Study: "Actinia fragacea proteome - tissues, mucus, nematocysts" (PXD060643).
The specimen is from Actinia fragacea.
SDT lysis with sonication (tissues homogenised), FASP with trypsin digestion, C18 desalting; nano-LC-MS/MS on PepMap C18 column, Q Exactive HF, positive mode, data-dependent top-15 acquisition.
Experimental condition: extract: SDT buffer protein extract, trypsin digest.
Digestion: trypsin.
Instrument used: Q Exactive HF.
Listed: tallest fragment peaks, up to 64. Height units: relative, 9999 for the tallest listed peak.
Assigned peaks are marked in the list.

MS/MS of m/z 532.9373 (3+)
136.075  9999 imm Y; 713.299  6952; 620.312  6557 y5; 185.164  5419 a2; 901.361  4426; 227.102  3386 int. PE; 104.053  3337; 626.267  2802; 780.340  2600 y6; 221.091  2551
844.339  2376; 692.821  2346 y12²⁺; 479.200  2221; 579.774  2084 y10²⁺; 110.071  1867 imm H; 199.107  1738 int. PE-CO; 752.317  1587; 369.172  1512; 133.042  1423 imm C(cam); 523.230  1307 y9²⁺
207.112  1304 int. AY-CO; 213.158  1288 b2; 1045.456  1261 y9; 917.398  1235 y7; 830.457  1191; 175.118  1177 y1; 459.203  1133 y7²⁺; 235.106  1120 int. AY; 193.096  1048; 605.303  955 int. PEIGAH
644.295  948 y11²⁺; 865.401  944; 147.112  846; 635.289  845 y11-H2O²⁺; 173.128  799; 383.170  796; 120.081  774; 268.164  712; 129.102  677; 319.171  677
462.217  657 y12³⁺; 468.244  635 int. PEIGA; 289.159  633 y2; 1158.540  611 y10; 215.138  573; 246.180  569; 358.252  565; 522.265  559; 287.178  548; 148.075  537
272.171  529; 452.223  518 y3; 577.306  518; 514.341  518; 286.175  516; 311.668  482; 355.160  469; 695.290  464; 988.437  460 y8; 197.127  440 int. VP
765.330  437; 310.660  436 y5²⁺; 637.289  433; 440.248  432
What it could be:
1. LVPEIGAHC[+57.0215]PAYNR, firm
Mods: carbamidomethylation on C9; Calculated monoisotopic mass: 1595.7878 Da; Error: +1.4 ppm; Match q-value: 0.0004; Protein match: Hemicentin-1-like (LOC116297261, A0A6P8I0R0); Location: 137-150; Neutral mass: 1595.790 Da; Specificity: one end was not made by the enzyme